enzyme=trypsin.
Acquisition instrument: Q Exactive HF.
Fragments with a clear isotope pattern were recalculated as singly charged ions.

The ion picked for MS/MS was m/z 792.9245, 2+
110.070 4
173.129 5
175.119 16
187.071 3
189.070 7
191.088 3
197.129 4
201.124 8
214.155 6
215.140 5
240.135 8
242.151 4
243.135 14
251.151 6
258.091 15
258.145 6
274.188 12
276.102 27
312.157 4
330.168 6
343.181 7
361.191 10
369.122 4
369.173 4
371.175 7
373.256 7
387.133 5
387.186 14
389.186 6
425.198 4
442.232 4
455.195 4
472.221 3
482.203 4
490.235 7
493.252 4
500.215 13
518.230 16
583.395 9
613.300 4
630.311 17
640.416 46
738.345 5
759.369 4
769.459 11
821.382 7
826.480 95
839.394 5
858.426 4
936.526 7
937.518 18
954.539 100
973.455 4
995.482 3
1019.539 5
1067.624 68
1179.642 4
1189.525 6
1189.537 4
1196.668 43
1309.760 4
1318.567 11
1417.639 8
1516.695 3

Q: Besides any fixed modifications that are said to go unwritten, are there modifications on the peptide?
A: No modifications to list.

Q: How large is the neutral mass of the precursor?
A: Result 1583.834 Da; calc: (m/z − 1.00728) × 2.

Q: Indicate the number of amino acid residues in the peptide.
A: Number of residues: 15.

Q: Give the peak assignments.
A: 173.13 [SL-CO internal], 175.12 [y1], 187.07 [GE internal], 189.07 [b2], 201.12 [SL internal], 214.16 [IQ-CO internal], 215.14 [LE-CO internal], 240.14 [GSL-H2O internal], 242.15 [IQ internal], 243.14 [LE internal], 258.09 [b3-H2O], 258.15 [GSL internal], 274.19 [y2], 276.10 [b3], 312.16 [SLE-H2O internal], 330.17 [SLE internal], 361.19 [a4], 371.18 [b4-H2O], 373.26 [y3], 387.19 [GSLE internal], 389.19 [b4], 490.24 [a5], 500.22 [b5-H2O], 518.23 [b5], 583.40 [y5], 613.30 [b6-H2O], 640.42 [y6], 759.37 [b7], 769.46 [y7], 826.48 [y8], 936.53 [y9-H2O], 937.52 [y9-NH3], 954.54 [y9], 1067.62 [y10], 1179.64 [y11-NH3], 1196.67 [y11], 1309.76 [y12]

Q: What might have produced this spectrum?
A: MGSLEIQGEGPLVVR
Estimated probability: 99%